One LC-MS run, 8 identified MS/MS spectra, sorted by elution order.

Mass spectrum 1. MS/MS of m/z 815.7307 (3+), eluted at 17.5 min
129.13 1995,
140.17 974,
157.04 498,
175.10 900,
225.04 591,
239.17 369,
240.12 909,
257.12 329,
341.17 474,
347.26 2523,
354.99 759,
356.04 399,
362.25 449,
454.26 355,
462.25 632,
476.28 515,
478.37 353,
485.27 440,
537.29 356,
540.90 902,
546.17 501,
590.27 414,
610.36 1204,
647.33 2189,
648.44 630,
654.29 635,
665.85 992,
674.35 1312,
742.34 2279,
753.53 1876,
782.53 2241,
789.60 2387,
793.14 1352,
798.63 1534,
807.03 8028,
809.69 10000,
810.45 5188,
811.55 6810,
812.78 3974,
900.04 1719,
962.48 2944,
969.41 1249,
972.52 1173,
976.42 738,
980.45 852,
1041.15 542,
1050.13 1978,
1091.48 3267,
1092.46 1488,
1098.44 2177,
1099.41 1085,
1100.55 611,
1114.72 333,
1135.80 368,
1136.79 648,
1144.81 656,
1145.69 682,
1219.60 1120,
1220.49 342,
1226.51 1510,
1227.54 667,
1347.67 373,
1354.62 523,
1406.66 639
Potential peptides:
#1 RPQANSVESEQKEEWGKDTAR	secure
Source protein: Serine/threonine-protein kinase MARK1 (Mark1, Q8VHJ5); Taxon: Mus musculus
Labelled peaks:
129.13 1995 a1,
140.17 974 ?,
157.04 498 y1-H2O,
175.10 900 y1,
225.04 591 ?,
239.17 369 ?,
240.12 909 ?,
257.12 329 ?,
341.17 474 ?,
347.26 2523 y3,
354.99 759 ?,
356.04 399 ?,
362.25 449 ?,
454.26 355 ?,
462.25 632 y4,
476.28 515 ?,
478.37 353 ?,
485.27 440 b9++,
537.29 356 ?,
540.90 902 b10-H2O++,
546.17 501 y9++,
590.27 414 y5,
610.36 1204 y10++,
647.33 2189 y6,
648.44 630 y6 13C,
654.29 635 b6,
665.85 992 ?,
674.35 1312 y11++,
742.34 2279 b13++,
753.53 1876 b7,
782.53 2241 y13++,
789.60 2387 ?,
793.14 1352 ?,
798.63 1534 ?,
807.03 8028 b14++,
809.69 10000 precursor-H2O+++,
810.45 5188 ?,
811.55 6810 ?,
812.78 3974 ?,
900.04 1719 b15++,
962.48 2944 y8,
969.41 1249 b9,
972.52 1173 ?,
976.42 738 ?,
980.45 852 ?,
1041.15 542 b18-H2O++,
1050.13 1978 b18++,
1091.48 3267 y9,
1092.46 1488 y9 13C,
1098.44 2177 b10,
1099.41 1085 b10 13C,
1100.55 611 ?,
1114.72 333 ?,
1135.80 368 ?,
1136.79 648 ?,
1144.81 656 ?,
1145.69 682 ?,
1219.60 1120 y10,
1220.49 342 y10 13C,
1226.51 1510 b11,
1227.54 667 b11 13C,
1347.67 373 y11,
1354.62 523 b12,
1406.66 639 ?

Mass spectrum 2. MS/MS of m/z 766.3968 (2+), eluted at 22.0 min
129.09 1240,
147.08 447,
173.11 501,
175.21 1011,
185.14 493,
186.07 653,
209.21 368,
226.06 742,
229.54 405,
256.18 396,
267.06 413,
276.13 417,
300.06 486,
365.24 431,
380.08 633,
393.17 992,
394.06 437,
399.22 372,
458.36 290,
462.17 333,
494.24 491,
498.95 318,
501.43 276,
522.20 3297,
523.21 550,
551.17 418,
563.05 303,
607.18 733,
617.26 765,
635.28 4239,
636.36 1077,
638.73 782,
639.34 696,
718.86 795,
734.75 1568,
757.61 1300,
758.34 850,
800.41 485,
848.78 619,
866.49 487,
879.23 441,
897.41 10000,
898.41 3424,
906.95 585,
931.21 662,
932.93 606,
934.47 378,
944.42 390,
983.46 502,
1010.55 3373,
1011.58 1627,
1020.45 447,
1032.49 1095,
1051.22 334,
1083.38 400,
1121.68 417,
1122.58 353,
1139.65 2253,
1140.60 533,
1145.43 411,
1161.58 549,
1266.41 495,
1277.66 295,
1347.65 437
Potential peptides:
#1 SPAHELPPSQEALR	secure
Source protein: SLIT-ROBO Rho GTPase-activating protein 2 (Srgap2, A0A087WNM1); Taxon: Mus musculus
Labelled peaks:
129.09 1240 ?,
147.08 447 ?,
173.11 501 ?,
175.21 1011 y1,
185.14 493 b2,
186.07 653 ?,
209.21 368 ?,
226.06 742 ?,
229.54 405 ?,
256.18 396 b3,
267.06 413 ?,
276.13 417 ?,
300.06 486 ?,
365.24 431 a4,
380.08 633 ?,
393.17 992 b4,
394.06 437 ?,
399.22 372 ?,
458.36 290 ?,
462.17 333 ?,
494.24 491 a5,
498.95 318 ?,
501.43 276 ?,
522.20 3297 b5,
523.21 550 b5 13C,
551.17 418 ?,
563.05 303 ?,
607.18 733 ?,
617.26 765 b6-H2O,
635.28 4239 b6,
636.36 1077 b6 13C,
638.73 782 ?,
639.34 696 ?,
718.86 795 ?,
734.75 1568 ?,
757.61 1300 precursor-H2O++,
758.34 850 precursor-NH3++,
800.41 485 y7,
848.78 619 ?,
866.49 487 ?,
879.23 441 ?,
897.41 10000 y8,
898.41 3424 y8 13C,
906.95 585 ?,
931.21 662 ?,
932.93 606 ?,
934.47 378 ?,
944.42 390 ?,
983.46 502 ?,
1010.55 3373 y9,
1011.58 1627 y9 13C,
1020.45 447 ?,
1032.49 1095 ?,
1051.22 334 ?,
1083.38 400 ?,
1121.68 417 ?,
1122.58 353 ?,
1139.65 2253 y10,
1140.60 533 y10 13C,
1145.43 411 ?,
1161.58 549 ?,
1266.41 495 ?,
1277.66 295 ?,
1347.65 437 y12

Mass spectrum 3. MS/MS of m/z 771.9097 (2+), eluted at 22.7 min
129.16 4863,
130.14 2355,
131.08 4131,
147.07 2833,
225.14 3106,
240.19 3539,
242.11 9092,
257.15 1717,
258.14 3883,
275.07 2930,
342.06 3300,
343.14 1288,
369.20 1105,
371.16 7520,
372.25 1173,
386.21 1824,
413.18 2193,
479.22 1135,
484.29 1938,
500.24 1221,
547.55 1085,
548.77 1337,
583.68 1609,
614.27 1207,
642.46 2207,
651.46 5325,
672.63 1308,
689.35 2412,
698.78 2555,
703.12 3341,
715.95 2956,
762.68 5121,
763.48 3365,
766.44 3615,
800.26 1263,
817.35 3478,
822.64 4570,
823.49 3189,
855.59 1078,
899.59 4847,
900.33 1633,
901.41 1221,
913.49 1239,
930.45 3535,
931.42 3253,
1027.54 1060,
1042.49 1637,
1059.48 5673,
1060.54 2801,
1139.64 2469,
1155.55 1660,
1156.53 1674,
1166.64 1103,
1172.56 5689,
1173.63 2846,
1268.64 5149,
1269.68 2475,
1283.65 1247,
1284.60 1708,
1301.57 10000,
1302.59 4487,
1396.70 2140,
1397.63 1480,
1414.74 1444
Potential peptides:
#1 LQELELQREEQK	secure
Source protein: A-kinase anchoring protein 17A (Akap17a, A0AAA9WW07); Taxon: Mus musculus
Labelled peaks:
129.16 4863 ?,
130.14 2355 ?,
131.08 4131 ?,
147.07 2833 y1,
225.14 3106 b2-NH3,
240.19 3539 ?,
242.11 9092 b2,
257.15 1717 y2-H2O,
258.14 3883 ?,
275.07 2930 y2,
342.06 3300 ?,
343.14 1288 ?,
369.20 1105 ?,
371.16 7520 b3,
372.25 1173 b3 13C,
386.21 1824 y3-H2O,
413.18 2193 ?,
479.22 1135 ?,
484.29 1938 b4,
500.24 1221 ?,
547.55 1085 ?,
548.77 1337 ?,
583.68 1609 ?,
614.27 1207 ?,
642.46 2207 y10-H2O++,
651.46 5325 y10++,
672.63 1308 ?,
689.35 2412 y5,
698.78 2555 b11++,
703.12 3341 ?,
715.95 2956 ?,
762.68 5121 precursor-H2O++,
763.48 3365 ?,
766.44 3615 ?,
800.26 1263 y6-NH3,
817.35 3478 y6,
822.64 4570 ?,
823.49 3189 ?,
855.59 1078 ?,
899.59 4847 ?,
900.33 1633 ?,
901.41 1221 ?,
913.49 1239 y7-NH3,
930.45 3535 y7,
931.42 3253 ?,
1027.54 1060 ?,
1042.49 1637 y8-NH3,
1059.48 5673 y8,
1060.54 2801 y8 13C,
1139.64 2469 b9,
1155.55 1660 y9-NH3,
1156.53 1674 ?,
1166.64 1103 ?,
1172.56 5689 y9,
1173.63 2846 y9 13C,
1268.64 5149 b10,
1269.68 2475 b10 13C,
1283.65 1247 y10-H2O,
1284.60 1708 y10-NH3,
1301.57 10000 y10,
1302.59 4487 y10 13C,
1396.70 2140 b11,
1397.63 1480 b11 13C,
1414.74 1444 ?

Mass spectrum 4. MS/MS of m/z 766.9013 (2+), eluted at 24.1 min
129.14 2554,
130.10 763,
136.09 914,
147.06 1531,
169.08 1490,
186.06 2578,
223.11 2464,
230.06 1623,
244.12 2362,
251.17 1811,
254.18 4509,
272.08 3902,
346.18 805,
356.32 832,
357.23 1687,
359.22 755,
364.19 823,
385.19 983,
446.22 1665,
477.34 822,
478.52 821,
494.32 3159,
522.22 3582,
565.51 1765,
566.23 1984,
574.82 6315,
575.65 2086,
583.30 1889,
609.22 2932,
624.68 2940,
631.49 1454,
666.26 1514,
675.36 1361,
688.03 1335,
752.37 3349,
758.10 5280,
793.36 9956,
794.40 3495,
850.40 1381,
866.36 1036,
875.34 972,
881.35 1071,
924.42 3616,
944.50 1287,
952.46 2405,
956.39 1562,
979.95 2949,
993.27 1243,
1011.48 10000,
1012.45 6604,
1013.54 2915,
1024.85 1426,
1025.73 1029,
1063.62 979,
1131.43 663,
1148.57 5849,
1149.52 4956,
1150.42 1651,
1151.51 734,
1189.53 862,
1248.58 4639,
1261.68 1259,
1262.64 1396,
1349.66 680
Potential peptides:
#1 ASLLHSMPLHSSPR	secure
Source protein: CLIP-associating protein 2 (Clasp2, Q8BRT1); Taxon: Mus musculus
Labelled peaks:
129.14 2554 ?,
130.10 763 ?,
136.09 914 ?,
147.06 1531 ?,
169.08 1490 ?,
186.06 2578 ?,
223.11 2464 ?,
230.06 1623 ?,
244.12 2362 a3,
251.17 1811 ?,
254.18 4509 b3-H2O or y2-H2O,
272.08 3902 y2 or b3,
346.18 805 ?,
356.32 832 ?,
357.23 1687 a4,
359.22 755 y3,
364.19 823 ?,
385.19 983 b4,
446.22 1665 y4,
477.34 822 ?,
478.52 821 ?,
494.32 3159 ?,
522.22 3582 b5,
565.51 1765 ?,
566.23 1984 y5-NH3,
574.82 6315 y10++,
575.65 2086 ?,
583.30 1889 y5,
609.22 2932 b6,
624.68 2940 ?,
631.49 1454 y11++ or b12++,
666.26 1514 ?,
675.36 1361 ?,
688.03 1335 y12++,
752.37 3349 ?,
758.10 5280 precursor-H2O++,
793.36 9956 y7,
794.40 3495 y7 13C,
850.40 1381 ?,
866.36 1036 ?,
875.34 972 ?,
881.35 1071 ?,
924.42 3616 y8,
944.50 1287 ?,
952.46 2405 ?,
956.39 1562 ?,
979.95 2949 ?,
993.27 1243 ?,
1011.48 10000 y9,
1012.45 6604 y9 13C,
1013.54 2915 ?,
1024.85 1426 ?,
1025.73 1029 ?,
1063.62 979 ?,
1131.43 663 y10-NH3,
1148.57 5849 y10,
1149.52 4956 y10 13C,
1150.42 1651 ?,
1151.51 734 ?,
1189.53 862 ?,
1248.58 4639 ?,
1261.68 1259 y11,
1262.64 1396 ?,
1349.66 680 ?

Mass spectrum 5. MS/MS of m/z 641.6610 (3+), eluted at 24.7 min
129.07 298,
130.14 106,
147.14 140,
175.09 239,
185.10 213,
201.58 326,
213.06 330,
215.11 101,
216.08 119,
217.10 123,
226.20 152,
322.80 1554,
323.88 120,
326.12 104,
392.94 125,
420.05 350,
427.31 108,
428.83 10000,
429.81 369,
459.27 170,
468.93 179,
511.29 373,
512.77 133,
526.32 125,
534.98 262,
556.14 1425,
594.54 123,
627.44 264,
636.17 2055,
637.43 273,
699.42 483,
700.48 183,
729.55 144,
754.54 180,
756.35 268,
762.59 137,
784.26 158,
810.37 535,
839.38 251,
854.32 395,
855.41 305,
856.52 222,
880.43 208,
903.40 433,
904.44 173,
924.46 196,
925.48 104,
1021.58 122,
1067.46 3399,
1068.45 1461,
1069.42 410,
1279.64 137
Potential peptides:
#1 AADERGLAAPDPDLERAR	probable
Source protein: Testis-specific Y-encoded-like protein 5 (Tspyl5, Q69ZB3); Taxon: Mus musculus
Labelled peaks:
129.07 298 ?,
130.14 106 ?,
147.14 140 ?,
175.09 239 y1,
185.10 213 ?,
201.58 326 y3++,
213.06 330 ?,
215.11 101 ?,
216.08 119 ?,
217.10 123 ?,
226.20 152 ?,
322.80 1554 y5++,
323.88 120 ?,
326.12 104 ?,
392.94 125 ?,
420.05 350 ?,
427.31 108 ?,
428.83 10000 ?,
429.81 369 ?,
459.27 170 ?,
468.93 179 ?,
511.29 373 ?,
512.77 133 ?,
526.32 125 ?,
534.98 262 y9++,
556.14 1425 y15+++,
594.54 123 ?,
627.44 264 ?,
636.17 2055 ?,
637.43 273 ?,
699.42 483 ?,
700.48 183 ?,
729.55 144 ?,
754.54 180 ?,
756.35 268 a8,
762.59 137 ?,
784.26 158 ?,
810.37 535 ?,
839.38 251 ?,
854.32 395 ?,
855.41 305 ?,
856.52 222 ?,
880.43 208 ?,
903.40 433 ?,
904.44 173 ?,
924.46 196 ?,
925.48 104 ?,
1021.58 122 ?,
1067.46 3399 b11,
1068.45 1461 ?,
1069.42 410 ?,
1279.64 137 ?

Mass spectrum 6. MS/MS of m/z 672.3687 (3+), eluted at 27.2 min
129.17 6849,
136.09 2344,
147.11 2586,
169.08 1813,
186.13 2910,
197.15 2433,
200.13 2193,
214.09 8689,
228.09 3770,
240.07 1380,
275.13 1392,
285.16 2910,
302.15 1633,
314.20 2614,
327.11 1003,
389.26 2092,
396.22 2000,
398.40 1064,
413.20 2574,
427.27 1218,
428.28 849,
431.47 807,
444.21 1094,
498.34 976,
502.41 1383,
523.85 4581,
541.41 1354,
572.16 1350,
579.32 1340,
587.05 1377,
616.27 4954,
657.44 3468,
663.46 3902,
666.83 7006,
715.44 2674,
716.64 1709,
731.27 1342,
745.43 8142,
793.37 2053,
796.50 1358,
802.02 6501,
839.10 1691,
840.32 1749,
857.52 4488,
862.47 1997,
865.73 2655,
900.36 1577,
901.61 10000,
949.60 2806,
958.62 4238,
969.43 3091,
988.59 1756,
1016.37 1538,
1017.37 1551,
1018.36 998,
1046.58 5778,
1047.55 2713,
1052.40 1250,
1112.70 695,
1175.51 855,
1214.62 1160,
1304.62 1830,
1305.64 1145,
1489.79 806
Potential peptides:
#1 VNAQIGKEEPSFVNINKK	secure
Source protein: Erythrocyte membrane protein band 4.1 like 4b (Epb41l4b, A2ALK6); Taxon: Mus musculus
Labelled peaks:
129.17 6849 y1-H2O,
136.09 2344 ?,
147.11 2586 y1,
169.08 1813 ?,
186.13 2910 a2,
197.15 2433 b2-NH3,
200.13 2193 ?,
214.09 8689 b2,
228.09 3770 ?,
240.07 1380 ?,
275.13 1392 y2,
285.16 2910 b3,
302.15 1633 ?,
314.20 2614 ?,
327.11 1003 ?,
389.26 2092 y3,
396.22 2000 b4-NH3,
398.40 1064 ?,
413.20 2574 b4,
427.27 1218 ?,
428.28 849 ?,
431.47 807 ?,
444.21 1094 ?,
498.34 976 a5,
502.41 1383 y4,
523.85 4581 y9++,
541.41 1354 ?,
572.16 1350 ?,
579.32 1340 y10-H2O++,
587.05 1377 ?,
616.27 4954 y5,
657.44 3468 ?,
663.46 3902 ?,
666.83 7006 ?,
715.44 2674 y6,
716.64 1709 ?,
731.27 1342 ?,
745.43 8142 y13++,
793.37 2053 ?,
796.50 1358 ?,
802.02 6501 y14++,
839.10 1691 ?,
840.32 1749 b8,
857.52 4488 ?,
862.47 1997 y7,
865.73 2655 ?,
900.36 1577 ?,
901.61 10000 y16++,
949.60 2806 y8,
958.62 4238 y17++,
969.43 3091 b9,
988.59 1756 ?,
1016.37 1538 ?,
1017.37 1551 ?,
1018.36 998 ?,
1046.58 5778 y9,
1047.55 2713 y9 13C,
1052.40 1250 ?,
1112.70 695 ?,
1175.51 855 y10,
1214.62 1160 ?,
1304.62 1830 y11,
1305.64 1145 y11 13C,
1489.79 806 y13

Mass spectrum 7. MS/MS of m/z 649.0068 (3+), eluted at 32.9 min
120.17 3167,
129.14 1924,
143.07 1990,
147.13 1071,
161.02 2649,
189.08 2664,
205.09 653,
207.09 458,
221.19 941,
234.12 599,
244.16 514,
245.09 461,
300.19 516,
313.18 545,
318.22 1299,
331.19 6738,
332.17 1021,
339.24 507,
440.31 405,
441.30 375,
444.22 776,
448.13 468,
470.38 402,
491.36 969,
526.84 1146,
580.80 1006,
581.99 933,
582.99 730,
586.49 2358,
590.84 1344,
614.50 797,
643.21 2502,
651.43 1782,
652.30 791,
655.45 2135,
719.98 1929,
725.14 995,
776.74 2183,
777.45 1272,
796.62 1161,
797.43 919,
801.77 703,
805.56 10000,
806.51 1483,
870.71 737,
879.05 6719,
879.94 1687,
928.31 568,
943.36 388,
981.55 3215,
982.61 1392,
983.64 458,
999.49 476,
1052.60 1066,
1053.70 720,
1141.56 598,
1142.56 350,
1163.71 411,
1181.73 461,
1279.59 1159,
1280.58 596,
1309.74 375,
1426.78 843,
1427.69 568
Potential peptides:
#1 STFGNEEQAPLKQALPSK	secure
Source protein: Microtubule-associated tumor suppressor candidate 2 homolog (Mtus2, Q3UHD3); Taxon: Mus musculus
Labelled peaks:
120.17 3167 Imm-F,
129.14 1924 y1-H2O,
143.07 1990 ?,
147.13 1071 y1,
161.02 2649 a2,
189.08 2664 b2,
205.09 653 ?,
207.09 458 ?,
221.19 941 ?,
234.12 599 y2,
244.16 514 ?,
245.09 461 ?,
300.19 516 ?,
313.18 545 y3-H2O,
318.22 1299 b3-H2O,
331.19 6738 y3,
332.17 1021 ?,
339.24 507 ?,
440.31 405 ?,
441.30 375 ?,
444.22 776 y4,
448.13 468 ?,
470.38 402 ?,
491.36 969 y9++,
526.84 1146 y10++,
580.80 1006 ?,
581.99 933 ?,
582.99 730 ?,
586.49 2358 y16+++,
590.84 1344 y11++,
614.50 797 ?,
643.21 2502 ?,
651.43 1782 ?,
652.30 791 ?,
655.45 2135 y12++,
719.98 1929 y13++,
725.14 995 ?,
776.74 2183 y14++,
777.45 1272 ?,
796.62 1161 y15-H2O++,
797.43 919 ?,
801.77 703 ?,
805.56 10000 y15++,
806.51 1483 ?,
870.71 737 ?,
879.05 6719 y16++,
879.94 1687 ?,
928.31 568 ?,
943.36 388 ?,
981.55 3215 y9,
982.61 1392 y9 13C,
983.64 458 ?,
999.49 476 ?,
1052.60 1066 y10,
1053.70 720 y10 13C,
1141.56 598 ?,
1142.56 350 ?,
1163.71 411 y11-NH3,
1181.73 461 ?,
1279.59 1159 ?,
1280.58 596 ?,
1309.74 375 y12,
1426.78 843 ?,
1427.69 568 ?

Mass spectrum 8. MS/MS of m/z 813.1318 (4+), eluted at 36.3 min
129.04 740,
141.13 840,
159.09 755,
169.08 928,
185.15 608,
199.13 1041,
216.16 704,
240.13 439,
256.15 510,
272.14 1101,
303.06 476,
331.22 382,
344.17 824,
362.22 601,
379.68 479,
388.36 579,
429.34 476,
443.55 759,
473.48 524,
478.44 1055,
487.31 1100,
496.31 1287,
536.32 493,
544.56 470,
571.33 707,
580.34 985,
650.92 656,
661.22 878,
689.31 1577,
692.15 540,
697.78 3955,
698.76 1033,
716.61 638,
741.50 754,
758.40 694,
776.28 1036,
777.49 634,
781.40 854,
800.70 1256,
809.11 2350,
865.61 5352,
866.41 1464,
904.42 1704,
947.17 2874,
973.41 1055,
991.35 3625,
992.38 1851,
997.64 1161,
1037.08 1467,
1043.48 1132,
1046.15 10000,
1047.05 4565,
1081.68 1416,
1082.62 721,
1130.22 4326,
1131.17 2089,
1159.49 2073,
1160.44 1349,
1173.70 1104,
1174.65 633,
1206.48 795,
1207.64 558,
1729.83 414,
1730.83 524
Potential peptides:
#1 GSDRSSVSQSPAPTYPSDSHYTSLEQNVPR	probable
Source protein: Protein bassoon (Bsn, O88737); Taxon: Mus musculus
Labelled peaks:
129.04 740 ?,
141.13 840 ?,
159.09 755 ?,
169.08 928 ?,
185.15 608 ?,
199.13 1041 ?,
216.16 704 ?,
240.13 439 ?,
256.15 510 ?,
272.14 1101 y2,
303.06 476 ?,
331.22 382 ?,
344.17 824 ?,
362.22 601 ?,
379.68 479 ?,
388.36 579 ?,
429.34 476 ?,
443.55 759 ?,
473.48 524 ?,
478.44 1055 ?,
487.31 1100 b10-H2O++,
496.31 1287 b10++,
536.32 493 ?,
544.56 470 ?,
571.33 707 ?,
580.34 985 b12++,
650.92 656 ?,
661.22 878 a7,
689.31 1577 b7,
692.15 540 ?,
697.78 3955 y18+++,
698.76 1033 ?,
716.61 638 ?,
741.50 754 ?,
758.40 694 b8-H2O,
776.28 1036 b8,
777.49 634 ?,
781.40 854 ?,
800.70 1256 ?,
809.11 2350 ?,
865.61 5352 y15++,
866.41 1464 ?,
904.42 1704 b9,
947.17 2874 y16++,
973.41 1055 b10-H2O,
991.35 3625 b10,
992.38 1851 b10 13C,
997.64 1161 y17++ or y27+++,
1037.08 1467 y18-H2O++,
1043.48 1132 y9,
1046.15 10000 y18++,
1047.05 4565 ?,
1081.68 1416 y19++,
1082.62 721 ?,
1130.22 4326 y20++,
1131.17 2089 ?,
1159.49 2073 b12,
1160.44 1349 b12 13C,
1173.70 1104 y21++,
1174.65 633 ?,
1206.48 795 y10,
1207.64 558 y10 13C,
1729.83 414 y15,
1730.83 524 y15 13C

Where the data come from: Organism(s): Mus musculus. Recorded for this sample: strain: Swiss; material: brain synaptic membrane fraction; time: postnatal day 15; extract: co-immunoprecipitation, on-bead tryptic digest. The protease used was trypsin. Instrument = Orbitrap Fusion; fragmentation = HCD. Fragments were measured at unit resolution, so match them within 0.5 m/z.